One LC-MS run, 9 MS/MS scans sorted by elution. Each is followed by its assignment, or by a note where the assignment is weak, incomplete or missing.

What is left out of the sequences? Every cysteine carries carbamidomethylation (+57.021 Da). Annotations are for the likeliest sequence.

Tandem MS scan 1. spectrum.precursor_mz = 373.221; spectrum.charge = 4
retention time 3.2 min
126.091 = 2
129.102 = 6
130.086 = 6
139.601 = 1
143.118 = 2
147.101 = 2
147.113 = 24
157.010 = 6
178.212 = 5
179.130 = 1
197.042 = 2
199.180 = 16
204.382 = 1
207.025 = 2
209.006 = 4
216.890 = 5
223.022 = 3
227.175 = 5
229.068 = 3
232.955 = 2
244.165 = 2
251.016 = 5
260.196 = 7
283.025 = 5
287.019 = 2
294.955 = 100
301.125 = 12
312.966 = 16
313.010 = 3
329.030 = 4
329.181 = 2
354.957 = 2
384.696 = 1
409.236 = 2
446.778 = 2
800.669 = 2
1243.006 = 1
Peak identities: -
Peptide: unidentified

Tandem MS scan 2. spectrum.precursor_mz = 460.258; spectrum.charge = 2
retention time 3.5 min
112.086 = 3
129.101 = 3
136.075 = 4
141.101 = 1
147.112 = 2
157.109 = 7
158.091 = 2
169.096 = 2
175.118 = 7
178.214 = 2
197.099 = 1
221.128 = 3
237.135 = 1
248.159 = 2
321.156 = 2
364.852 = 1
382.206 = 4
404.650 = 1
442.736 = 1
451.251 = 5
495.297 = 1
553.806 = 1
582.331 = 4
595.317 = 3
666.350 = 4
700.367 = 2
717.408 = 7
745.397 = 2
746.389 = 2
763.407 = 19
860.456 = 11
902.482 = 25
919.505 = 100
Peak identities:
* 112.086 = imm R-NH3
* 136.075 = imm Y
* 157.109 = y1-H2O
* 158.091 = y1-NH3
* 175.118 = y1
* 237.135 = b2-NH3
* 248.159 = b5++
* 321.156 = y2-NH3
* 382.206 = y7++
* 451.251 = parent-H2O++
* 495.297 = b5
* 582.331 = b6
* 595.317 = y5
* 666.350 = y6
* 745.397 = b7
* 746.389 = y7-NH3
* 763.407 = y7
* 919.505 = parent
Peptide: RPAGISYR
Match confidence: 0.95
Monoisotopic mass: 918.5035 Da

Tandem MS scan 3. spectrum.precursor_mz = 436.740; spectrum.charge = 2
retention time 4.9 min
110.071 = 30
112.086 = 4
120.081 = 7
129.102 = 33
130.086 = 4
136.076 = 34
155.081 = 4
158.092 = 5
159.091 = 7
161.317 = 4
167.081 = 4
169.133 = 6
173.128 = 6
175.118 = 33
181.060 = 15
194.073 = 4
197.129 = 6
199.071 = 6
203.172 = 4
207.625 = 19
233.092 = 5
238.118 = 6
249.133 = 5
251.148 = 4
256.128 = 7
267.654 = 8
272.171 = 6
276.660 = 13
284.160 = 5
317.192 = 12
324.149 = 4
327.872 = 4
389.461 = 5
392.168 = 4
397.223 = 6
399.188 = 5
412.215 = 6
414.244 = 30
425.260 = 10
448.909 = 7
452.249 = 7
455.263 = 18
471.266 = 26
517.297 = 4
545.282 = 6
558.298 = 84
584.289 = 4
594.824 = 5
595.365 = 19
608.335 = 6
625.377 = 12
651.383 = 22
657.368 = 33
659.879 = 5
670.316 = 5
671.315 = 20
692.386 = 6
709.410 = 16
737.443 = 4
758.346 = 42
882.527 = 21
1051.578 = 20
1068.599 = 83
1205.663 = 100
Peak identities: -
Peptide: unidentified
Some peaks fit a peptide that may have been co-isolated: AKPSAPVVSGPAAR (3+, m/z 436.59): y1 175.118, y3 317.192, y4 414.244, b5 455.263, y5 471.266, y6 558.298, b7 651.383, y7 657.368

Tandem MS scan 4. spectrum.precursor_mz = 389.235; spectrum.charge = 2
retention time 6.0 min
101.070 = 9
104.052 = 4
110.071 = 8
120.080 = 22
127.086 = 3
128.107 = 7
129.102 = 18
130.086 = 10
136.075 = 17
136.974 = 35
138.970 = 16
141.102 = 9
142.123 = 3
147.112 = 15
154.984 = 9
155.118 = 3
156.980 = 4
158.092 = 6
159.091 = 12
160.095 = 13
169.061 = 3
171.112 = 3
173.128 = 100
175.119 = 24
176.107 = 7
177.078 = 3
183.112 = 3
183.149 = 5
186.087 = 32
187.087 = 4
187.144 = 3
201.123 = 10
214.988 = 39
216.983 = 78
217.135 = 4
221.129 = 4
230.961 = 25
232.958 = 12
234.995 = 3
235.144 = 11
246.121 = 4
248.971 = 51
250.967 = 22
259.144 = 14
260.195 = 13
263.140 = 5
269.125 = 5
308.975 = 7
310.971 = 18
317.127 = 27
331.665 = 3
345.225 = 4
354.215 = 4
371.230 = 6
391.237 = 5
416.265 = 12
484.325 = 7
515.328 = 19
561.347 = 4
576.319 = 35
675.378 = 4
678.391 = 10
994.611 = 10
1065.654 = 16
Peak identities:
* 136.075 = imm Y
* 158.092 = y1-NH3
* 175.119 = y1
* 235.144 = a2
* 263.140 = b2
* 345.225 = y3
* 416.265 = y4
* 515.328 = y5
* 678.391 = y6
Peptide: VYVAAVR
Match confidence: 0.80

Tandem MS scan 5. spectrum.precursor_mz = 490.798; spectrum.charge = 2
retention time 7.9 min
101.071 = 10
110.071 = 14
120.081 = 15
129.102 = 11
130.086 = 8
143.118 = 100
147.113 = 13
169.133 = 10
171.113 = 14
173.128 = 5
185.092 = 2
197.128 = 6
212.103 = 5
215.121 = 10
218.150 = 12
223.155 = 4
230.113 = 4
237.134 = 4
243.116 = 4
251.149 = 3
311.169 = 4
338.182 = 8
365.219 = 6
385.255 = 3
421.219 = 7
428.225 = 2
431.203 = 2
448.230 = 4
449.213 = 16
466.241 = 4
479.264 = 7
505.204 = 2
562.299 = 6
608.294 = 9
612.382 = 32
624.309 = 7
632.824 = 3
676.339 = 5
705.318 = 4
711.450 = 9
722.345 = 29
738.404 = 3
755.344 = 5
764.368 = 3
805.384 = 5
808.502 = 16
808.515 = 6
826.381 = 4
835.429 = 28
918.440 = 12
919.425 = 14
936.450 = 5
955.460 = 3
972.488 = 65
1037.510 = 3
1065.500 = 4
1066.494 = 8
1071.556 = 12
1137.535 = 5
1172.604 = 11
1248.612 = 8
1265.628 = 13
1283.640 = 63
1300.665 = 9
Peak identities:
* 385.255 = y3
* 479.264 = b6-H2O
* 612.382 = y6
* 711.450 = y7
* 808.502 = y8
Peptide: ATPVGAVPIR
Match confidence: 0.70

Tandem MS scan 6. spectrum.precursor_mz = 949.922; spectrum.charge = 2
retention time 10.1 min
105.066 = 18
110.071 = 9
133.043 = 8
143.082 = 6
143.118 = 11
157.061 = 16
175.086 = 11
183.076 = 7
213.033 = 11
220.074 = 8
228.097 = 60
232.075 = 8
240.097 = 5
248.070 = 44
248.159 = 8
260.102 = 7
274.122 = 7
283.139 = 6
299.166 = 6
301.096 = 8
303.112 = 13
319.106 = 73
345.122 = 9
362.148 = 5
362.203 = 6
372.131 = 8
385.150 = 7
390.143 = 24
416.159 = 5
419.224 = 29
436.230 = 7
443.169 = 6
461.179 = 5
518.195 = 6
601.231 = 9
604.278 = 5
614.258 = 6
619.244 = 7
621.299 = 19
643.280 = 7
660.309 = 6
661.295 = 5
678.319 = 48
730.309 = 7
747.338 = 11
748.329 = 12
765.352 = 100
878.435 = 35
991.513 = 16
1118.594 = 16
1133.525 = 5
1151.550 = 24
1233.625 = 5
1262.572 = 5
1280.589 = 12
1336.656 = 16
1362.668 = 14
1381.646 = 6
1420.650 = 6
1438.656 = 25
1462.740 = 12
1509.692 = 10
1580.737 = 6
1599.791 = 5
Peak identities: -
Peptide: no peptide assigned

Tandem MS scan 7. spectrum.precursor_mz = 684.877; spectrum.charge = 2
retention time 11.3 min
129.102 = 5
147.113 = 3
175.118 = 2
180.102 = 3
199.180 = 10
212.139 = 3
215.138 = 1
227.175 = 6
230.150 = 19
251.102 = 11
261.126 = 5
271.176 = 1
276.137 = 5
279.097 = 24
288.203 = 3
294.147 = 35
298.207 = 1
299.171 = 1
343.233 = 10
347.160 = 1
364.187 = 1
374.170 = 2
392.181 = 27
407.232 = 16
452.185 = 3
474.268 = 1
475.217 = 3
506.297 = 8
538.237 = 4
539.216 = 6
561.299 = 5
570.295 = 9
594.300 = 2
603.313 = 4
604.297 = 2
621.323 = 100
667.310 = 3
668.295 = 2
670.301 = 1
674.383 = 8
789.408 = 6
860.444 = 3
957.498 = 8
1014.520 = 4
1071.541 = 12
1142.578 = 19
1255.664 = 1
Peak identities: -
Peptide: no peptide assigned

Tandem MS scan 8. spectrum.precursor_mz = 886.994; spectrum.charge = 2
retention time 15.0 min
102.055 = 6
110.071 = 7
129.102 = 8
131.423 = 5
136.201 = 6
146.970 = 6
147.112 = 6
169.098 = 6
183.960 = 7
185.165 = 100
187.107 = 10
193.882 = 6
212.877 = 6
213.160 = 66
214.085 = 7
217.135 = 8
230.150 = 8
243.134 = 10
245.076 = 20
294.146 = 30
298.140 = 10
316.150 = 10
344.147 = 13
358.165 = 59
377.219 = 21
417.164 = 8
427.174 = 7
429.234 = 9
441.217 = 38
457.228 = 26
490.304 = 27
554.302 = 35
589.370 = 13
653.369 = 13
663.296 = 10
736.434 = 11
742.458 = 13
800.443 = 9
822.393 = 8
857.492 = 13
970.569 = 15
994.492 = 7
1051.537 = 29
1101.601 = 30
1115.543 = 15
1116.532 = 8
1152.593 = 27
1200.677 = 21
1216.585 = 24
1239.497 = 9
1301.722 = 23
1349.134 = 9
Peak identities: -
Peptide: unknown
Some peaks fit a peptide that may have been co-isolated: IMNLTVMLDTALGKPR (2+, m/z 886.99): y7 742.458, y9 970.569, y10 1101.601, y11 1200.677, y12 1301.722

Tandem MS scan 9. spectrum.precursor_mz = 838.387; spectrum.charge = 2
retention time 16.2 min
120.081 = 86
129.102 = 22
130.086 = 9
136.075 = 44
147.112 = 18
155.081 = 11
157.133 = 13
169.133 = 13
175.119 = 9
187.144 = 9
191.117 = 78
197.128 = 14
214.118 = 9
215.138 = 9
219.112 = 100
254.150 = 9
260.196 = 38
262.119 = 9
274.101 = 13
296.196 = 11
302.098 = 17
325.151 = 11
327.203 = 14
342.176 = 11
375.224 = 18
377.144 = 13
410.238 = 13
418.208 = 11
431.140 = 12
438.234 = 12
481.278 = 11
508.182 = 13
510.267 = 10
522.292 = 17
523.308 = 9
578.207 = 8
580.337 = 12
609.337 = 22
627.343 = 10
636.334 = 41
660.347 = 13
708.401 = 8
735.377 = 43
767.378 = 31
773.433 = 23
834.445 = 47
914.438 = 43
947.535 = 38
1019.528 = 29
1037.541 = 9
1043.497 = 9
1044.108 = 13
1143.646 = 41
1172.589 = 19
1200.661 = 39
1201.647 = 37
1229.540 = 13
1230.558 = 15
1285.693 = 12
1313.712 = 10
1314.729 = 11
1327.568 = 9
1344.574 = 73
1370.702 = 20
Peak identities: -
Peptide: unidentified

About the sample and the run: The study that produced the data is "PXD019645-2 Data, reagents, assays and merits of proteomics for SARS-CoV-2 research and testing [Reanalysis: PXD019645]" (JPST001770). Protein cleavage by trypsin. MS/MS acquired on Orbitrap Fusion Lumos.